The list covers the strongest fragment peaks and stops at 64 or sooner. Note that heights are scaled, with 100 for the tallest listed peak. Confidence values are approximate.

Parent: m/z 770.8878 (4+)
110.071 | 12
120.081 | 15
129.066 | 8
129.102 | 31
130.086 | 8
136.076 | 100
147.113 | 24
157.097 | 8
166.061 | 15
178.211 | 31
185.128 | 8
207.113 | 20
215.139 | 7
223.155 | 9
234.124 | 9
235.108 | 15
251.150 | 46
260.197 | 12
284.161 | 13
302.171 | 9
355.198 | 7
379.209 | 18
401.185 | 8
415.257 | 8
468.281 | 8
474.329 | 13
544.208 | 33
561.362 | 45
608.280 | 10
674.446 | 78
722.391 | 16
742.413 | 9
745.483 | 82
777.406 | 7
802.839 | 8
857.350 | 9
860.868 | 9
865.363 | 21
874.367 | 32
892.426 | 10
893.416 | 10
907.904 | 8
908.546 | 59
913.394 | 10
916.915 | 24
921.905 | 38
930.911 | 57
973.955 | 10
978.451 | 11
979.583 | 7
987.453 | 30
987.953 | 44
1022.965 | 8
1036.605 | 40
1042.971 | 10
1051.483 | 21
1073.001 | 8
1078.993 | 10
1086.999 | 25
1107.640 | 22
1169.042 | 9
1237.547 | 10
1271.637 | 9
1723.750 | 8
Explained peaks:
m/z 147.113: y1 +K
m/z 260.197: y2 +I
m/z 474.329: y4 +TL
m/z 561.362: y5 +S
m/z 674.446: y6 +I
m/z 745.483: y7 +A
m/z 908.546: y8 +Y
m/z 979.583: y9 +A
m/z 1036.605: y10 +G
m/z 1107.640: y11 +A
m/z 251.150: b2 +IH
m/z 379.209: b3 +Q
m/z 608.280: b5 +NN[Deamidated]
m/z 893.416: b8 +GLD
m/z 1237.547: b11 +TEN
m/z 874.367: b16++
m/z 930.911: b17++ +L
m/z 987.453: b18++ +L
m/z 1022.965: b19++ +A
m/z 1051.483: b20++ +G
m/z 1086.999: b21++ +A
m/z 129.102: y1-H2O
m/z 130.086: y1-NH3
m/z 865.363: b16-H2O++
m/z 921.905: b17-H2O++
m/z 978.451: b18-H2O++
m/z 1042.971: b20-NH3++
m/z 223.155: a2
m/z 129.066: internal-AG
m/z 185.128: internal-LA
m/z 207.113: internal-AY-CO
m/z 215.139: internal-TL
m/z 235.108: internal-AY
m/z 284.161: internal-IST-H2O
m/z 302.171: internal-IST
m/z 415.257: internal-ISTL
m/z 110.071: imm(H)
m/z 136.076: imm(Y)
m/z 987.953: b18++ isotope
Assignment: IHQNN[Deamidated]GLDTENNHN[Deamidated]GSLLAGAYAISTLIK (weak); alternatively IHQNNGLDTEN[Deamidated]NHN[Deamidated]GSLLAGAYAISTLIK (very weak); alternatively IHQNN[Deamidated]GLDTENN[Deamidated]HNGSLLAGAYAISTLIK (very weak); alternatively IHQN[Deamidated]NGLDTENNHN[Deamidated]GSLLAGAYAISTLIK (very weak)
Measured neutral mass: 3079.522 Da

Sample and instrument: Organism: Borreliella burgdorferi. Recorded for this sample: run type: fraction series; strain: B31-5A4; extract: total proteome, high pH reversed-phase fractionation; fraction: fraction 6.